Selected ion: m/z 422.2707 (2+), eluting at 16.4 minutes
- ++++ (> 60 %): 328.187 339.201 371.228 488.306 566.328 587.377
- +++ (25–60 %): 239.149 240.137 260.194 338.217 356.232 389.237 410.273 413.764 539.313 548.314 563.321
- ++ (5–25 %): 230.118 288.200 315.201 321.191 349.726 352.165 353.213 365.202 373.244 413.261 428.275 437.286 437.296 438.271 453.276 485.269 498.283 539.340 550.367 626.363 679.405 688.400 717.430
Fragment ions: b2-H2O at 239.149, b2-NH3 at 240.137, y2 at 260.194, int VVE at 328.187, b3-H2O at 338.217, b3-NH3 at 339.201, y6-NH3++ at 349.726, b3 at 356.232, y3-H2O at 371.228, y3 at 389.237, p-H2O++ at 413.261, b4-H2O at 437.286, b4-NH3 at 438.271, y4 at 488.306, b5-H2O at 566.328, y5 at 587.377, b6-H2O at 679.405
Leading candidate: QKVVELK, near certain
Modifications: none
Formula: C38H70N10O11
Theoretical neutral mass: 842.5226 Da
Precursor mass error: +5.1 ppm
Share of listed intensity explained: 67%
Bond coverage: 4 of 6
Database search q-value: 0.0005
Protein: Translation initiation factor IF-3 (infC, B8H312)
Location: 85-91
Protein's organism: Caulobacter vibrioides

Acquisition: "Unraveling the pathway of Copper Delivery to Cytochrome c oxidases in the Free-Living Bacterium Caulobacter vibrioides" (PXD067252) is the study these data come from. Sample from Caulobacter vibrioides NA1000. Sample details: strain: NA1000; material: whole cells. Proteolysis: trypsin. The spectra were recorded on timsTOF Pro.